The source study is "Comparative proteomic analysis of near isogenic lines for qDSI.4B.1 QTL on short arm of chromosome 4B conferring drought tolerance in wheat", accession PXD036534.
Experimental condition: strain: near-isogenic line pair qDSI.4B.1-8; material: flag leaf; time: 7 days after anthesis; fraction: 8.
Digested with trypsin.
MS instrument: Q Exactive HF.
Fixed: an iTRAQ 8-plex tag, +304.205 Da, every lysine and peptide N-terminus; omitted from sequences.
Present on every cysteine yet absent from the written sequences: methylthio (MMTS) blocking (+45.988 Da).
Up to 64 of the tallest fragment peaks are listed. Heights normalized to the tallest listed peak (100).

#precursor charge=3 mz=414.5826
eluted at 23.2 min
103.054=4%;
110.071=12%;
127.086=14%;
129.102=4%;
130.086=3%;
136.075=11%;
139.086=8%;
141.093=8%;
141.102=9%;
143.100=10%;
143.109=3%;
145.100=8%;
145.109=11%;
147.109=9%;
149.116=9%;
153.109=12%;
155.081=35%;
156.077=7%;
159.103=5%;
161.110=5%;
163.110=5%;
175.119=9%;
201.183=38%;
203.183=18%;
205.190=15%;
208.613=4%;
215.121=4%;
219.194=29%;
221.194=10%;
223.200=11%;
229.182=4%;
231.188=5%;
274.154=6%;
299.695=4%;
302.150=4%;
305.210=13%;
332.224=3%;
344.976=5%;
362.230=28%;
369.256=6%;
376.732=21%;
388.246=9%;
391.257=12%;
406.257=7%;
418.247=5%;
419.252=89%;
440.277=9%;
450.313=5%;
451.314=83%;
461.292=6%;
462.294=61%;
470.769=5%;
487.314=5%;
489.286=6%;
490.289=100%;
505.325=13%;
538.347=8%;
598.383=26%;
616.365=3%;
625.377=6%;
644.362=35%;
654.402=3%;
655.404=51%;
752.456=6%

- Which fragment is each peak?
  451.314 y1, 598.383 y2, 299.695 y2^2, 655.404 y3, 752.456 y4, 376.732 y4^2, 362.230 b1, 419.252 b2, 490.289 b3, 644.362 b5, 391.257 a2, 462.294 a3, 616.365 a5, 127.086 PG-CO internal, 155.081 PG internal, 302.150 PGF internal, 305.210 tag ion

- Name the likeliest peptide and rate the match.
  GGAPGFK
Probability: 90%